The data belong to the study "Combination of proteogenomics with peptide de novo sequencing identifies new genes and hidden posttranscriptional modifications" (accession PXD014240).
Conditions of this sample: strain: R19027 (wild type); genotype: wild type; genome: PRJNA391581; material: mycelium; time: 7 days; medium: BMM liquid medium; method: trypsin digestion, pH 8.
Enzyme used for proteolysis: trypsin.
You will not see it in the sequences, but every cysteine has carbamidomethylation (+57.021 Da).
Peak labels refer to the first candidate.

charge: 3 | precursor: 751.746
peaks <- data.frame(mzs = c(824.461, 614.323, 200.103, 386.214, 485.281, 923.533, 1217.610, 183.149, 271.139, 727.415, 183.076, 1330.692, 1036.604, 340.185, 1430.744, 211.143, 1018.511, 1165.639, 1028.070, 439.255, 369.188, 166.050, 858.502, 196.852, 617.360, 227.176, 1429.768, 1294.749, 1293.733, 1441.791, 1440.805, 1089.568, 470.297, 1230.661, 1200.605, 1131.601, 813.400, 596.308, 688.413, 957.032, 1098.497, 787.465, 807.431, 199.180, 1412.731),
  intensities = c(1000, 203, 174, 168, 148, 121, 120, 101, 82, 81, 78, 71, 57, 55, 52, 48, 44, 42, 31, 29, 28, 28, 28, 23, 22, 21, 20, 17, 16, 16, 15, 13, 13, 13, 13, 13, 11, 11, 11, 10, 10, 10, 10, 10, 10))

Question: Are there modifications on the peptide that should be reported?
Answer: No, nothing to report.

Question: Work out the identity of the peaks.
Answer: 386.214: y4; 485.281: y5 +V; 614.323: y6 +E; 727.415: y7 +I; 824.461: y8 +P; 923.533: y9 +V; 1036.604: y10 +I; 1165.639: y11 +E; 1293.733: y12 +K; 1440.805: y13 +F; 200.103: b2 +AQ; 271.139: b3 +A; 813.400: b9; 1217.610: b12 +FKE; 1330.692: b13 +I; 1429.768: b14 +V; 369.188: y4-NH3; 596.308: y6-H2O; 807.431: y8-NH3; 183.076: b2-NH3; 1200.605: b12-NH3; 1412.731: b14-NH3; 183.149: internal-PI-CO; 211.143: internal-PI; 340.185: internal-PIE; 439.255: internal-EIVP; 470.297: internal-KEIV

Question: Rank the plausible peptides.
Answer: AQAATEAGLFKEIVPIEVPGGR
Est. probability: 0.99

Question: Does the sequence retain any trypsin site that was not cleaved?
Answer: Missed after K11; count 1.

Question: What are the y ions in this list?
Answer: y4, y5, y6, y7, y8, y9, y10, y11, y12 and y13.